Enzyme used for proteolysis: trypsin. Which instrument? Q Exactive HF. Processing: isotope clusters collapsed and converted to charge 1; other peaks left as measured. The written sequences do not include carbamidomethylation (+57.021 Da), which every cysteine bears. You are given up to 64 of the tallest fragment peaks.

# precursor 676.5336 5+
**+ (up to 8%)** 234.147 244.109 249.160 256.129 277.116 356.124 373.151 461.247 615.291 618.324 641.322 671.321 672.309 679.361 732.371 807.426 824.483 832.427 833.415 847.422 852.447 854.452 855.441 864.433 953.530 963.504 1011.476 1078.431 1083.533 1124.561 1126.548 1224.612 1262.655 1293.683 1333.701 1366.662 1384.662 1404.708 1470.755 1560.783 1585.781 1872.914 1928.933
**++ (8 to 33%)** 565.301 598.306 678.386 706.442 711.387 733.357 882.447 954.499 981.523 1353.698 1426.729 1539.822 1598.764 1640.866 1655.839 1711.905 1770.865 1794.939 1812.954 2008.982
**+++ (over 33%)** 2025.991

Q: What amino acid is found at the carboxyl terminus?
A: Arginine (R)

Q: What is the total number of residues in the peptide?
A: The peptide has 30 residues.

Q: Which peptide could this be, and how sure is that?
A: VNYHTGPIVWGEPGTN(deam)GQHAFYQLIHQGTR - strong

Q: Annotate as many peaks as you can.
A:
int WG	244.109
int TGP	256.129
int WGE	373.151
y4	461.247
y5	598.306
b5	615.291
b6	672.309
y6	711.387
y7	824.483
a8	854.452
b8-18	864.433
b8	882.447
b9-18	963.504
b9	981.523
b11	1224.612
y10	1262.655
y11	1333.701
y12	1470.755
y14	1655.839
y15	1770.865
y17	1928.933
y18-17	2008.982
y18	2025.991

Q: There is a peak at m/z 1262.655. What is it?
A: m/z 1262.655 is identified as y10, representing the last 10 residues (FYQLIHQGTR), charge 1+.

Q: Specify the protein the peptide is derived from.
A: Glucose-6-phosphate isomerase (gpia, A0A8M1PDD1), residues 370 to 399 (shared; other genes: 1).